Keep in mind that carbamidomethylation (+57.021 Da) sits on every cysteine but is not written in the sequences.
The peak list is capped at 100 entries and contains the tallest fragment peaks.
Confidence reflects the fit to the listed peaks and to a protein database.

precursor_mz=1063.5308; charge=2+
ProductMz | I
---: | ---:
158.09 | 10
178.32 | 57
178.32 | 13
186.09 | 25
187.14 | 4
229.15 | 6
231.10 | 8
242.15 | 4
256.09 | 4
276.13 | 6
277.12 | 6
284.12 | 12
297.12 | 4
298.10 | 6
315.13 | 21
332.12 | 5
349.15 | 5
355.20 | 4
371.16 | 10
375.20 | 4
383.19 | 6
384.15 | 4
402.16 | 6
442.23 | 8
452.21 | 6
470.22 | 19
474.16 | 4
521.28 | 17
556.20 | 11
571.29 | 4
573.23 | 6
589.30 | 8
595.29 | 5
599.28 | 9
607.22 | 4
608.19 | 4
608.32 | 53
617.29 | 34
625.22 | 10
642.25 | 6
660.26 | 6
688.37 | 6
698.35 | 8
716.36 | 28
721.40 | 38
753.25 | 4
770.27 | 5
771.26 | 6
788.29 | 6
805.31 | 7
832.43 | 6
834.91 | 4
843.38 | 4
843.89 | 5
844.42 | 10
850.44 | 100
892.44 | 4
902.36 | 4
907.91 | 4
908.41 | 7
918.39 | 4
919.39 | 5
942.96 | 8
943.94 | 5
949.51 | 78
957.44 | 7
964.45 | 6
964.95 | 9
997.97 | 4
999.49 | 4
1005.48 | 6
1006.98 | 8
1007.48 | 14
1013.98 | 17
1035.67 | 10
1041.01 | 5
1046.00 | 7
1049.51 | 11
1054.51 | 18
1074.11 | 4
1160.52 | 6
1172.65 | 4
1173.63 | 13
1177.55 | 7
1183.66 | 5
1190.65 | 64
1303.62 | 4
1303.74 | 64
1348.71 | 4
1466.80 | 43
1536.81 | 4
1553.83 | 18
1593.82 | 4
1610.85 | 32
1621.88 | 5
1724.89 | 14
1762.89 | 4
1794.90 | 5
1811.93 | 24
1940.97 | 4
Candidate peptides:
1. NAESNGSYLQLVEISRAQF	99%
Chemical formula: C92H144N26O32
Error: +1.4 ppm
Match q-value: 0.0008
Taxon: Bos taurus
Measured neutral mass: 2125.047 Da
Fragment assignments:
- 158.09: a2
- 186.09: b2
- 242.15: LQ internal
- 276.13: y2-H2O
- 277.12: y2-NH3
- 297.12: b3-H2O
- 298.10: b3-NH3
- 315.13: b3
- 384.15: b4-H2O
- 402.16: b4
- 521.28: y4
- 556.20: b6-NH3
- 573.23: b6
- 608.32: y5
- 642.25: b7-H2O
- 660.26: b7
- 721.40: y6
- 805.31: b8-H2O
- 832.43: y7-H2O
- 850.44: y7
- 918.39: b9-H2O
- 919.39: b9-NH3
- 949.51: y8
- 1160.52: b11-NH3
- 1172.65: y10-H2O
- 1173.63: y10-NH3
- 1177.55: b11
- 1190.65: y10
- 1303.74: y11
- 1466.80: y12
- 1536.81: y13-NH3
- 1553.83: y13
- 1593.82: y14-NH3
- 1610.85: y14
- 1724.89: y15
- 1794.90: y16-NH3
- 1811.93: y16
- 1940.97: y17

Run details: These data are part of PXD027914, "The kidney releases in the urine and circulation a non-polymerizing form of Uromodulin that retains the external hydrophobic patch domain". The sample under study is from Homo sapiens. The peptides come from proteins digested with chymotrypsin. Acquired with HCD fragmentation.